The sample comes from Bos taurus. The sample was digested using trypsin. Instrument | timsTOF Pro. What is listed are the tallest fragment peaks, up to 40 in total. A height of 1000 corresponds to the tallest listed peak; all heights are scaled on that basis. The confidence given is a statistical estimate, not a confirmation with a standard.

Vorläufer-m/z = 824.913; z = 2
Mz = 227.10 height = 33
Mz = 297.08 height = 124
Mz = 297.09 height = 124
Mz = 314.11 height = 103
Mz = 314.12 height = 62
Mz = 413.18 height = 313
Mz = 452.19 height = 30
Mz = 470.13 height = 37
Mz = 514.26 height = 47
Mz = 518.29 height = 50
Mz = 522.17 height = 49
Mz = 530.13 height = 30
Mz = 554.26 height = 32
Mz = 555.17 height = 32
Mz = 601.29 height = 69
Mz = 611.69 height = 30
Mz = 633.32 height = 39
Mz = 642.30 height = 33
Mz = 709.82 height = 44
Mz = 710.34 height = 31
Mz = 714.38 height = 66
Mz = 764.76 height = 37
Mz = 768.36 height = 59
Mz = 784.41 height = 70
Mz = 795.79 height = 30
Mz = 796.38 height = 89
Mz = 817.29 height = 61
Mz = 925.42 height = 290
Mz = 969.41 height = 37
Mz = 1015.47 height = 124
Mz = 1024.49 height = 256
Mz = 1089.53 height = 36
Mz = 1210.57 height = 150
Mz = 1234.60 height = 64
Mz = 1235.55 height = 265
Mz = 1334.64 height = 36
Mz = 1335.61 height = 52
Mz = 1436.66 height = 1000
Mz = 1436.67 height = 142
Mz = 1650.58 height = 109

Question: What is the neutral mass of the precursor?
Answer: 1647.811 Da, calculated as (m/z − 1.00728) × 2.

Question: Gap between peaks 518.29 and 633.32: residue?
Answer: gap=115.03; residue=aspartate (D); residue mass=115.03

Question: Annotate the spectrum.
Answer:
mz,ion
518.29,y4
633.32,y5
796.38,y6
925.42,y7
1024.49,y8
1210.57,y9
1436.67,y11
768.36,y12(2+)
709.82,y11-H2O(2+)
413.18,int(PEW)

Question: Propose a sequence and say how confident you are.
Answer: IVPEWVEYDTEIR (confidence 0.99)